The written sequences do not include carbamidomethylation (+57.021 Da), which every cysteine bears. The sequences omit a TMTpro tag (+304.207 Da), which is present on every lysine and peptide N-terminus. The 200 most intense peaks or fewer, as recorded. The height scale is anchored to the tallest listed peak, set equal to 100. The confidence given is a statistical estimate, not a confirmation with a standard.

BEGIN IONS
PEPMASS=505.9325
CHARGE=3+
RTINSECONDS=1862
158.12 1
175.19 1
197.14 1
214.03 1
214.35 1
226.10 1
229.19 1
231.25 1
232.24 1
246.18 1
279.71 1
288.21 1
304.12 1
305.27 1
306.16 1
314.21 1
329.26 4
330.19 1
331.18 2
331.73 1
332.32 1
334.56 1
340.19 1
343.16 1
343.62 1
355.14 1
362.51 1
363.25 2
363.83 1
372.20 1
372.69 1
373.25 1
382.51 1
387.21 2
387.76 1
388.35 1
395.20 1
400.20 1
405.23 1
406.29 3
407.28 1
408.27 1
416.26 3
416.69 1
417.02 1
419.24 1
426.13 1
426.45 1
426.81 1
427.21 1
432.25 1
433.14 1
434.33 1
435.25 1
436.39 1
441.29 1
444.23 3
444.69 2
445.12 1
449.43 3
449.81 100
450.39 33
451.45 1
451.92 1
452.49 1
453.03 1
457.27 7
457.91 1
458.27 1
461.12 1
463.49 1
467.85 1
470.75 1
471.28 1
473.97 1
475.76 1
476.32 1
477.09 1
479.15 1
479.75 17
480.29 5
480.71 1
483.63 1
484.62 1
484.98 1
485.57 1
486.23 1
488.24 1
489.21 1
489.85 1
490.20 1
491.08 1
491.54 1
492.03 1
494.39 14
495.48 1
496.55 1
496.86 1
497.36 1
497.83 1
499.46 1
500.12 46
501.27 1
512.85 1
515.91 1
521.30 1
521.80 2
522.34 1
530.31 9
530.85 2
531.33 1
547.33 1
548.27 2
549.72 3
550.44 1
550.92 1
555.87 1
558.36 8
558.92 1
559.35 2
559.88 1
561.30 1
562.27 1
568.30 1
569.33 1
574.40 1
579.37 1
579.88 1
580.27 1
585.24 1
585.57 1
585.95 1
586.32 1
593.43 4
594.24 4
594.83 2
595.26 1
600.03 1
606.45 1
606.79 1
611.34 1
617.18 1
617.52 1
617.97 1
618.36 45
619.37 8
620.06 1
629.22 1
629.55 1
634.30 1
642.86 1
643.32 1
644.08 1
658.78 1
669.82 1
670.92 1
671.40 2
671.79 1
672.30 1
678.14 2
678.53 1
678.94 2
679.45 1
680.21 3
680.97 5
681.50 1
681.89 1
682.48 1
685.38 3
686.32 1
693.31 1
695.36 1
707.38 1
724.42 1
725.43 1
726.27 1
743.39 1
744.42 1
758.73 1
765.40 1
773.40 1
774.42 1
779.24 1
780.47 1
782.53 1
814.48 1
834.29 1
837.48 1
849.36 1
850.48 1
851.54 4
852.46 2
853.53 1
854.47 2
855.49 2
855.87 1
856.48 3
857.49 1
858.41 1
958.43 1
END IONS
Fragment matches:
329.26 → y3
457.27 → y5
479.75 → b6(2+)
500.12 → precursor-H2O(3+)
530.31 → b7(2+) or b2-H2O
548.27 → b2
558.36 → y6
854.47 → y9-NH3
Hits:
* NEPQNATGAPGR	0.99
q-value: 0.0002
Measured neutral mass: 1514.776 Da
Residues whose order the peaks leave open: N1-E2, P3-A6, G8-A9, P10-R12

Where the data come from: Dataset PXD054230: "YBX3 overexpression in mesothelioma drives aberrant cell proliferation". The sample originates from Homo sapiens. Experimental condition: material: cultured cells; mixed conditions: mesothelioma patient-derived cell lines 7T, 8T, 13T and healthy primary control cells. Digestion of the proteins employed trypsin. Mass spectrometer: Orbitrap Fusion Lumos. Fragmentation method: CID. Fragment masses are of low resolution, good to about 0.5 m/z.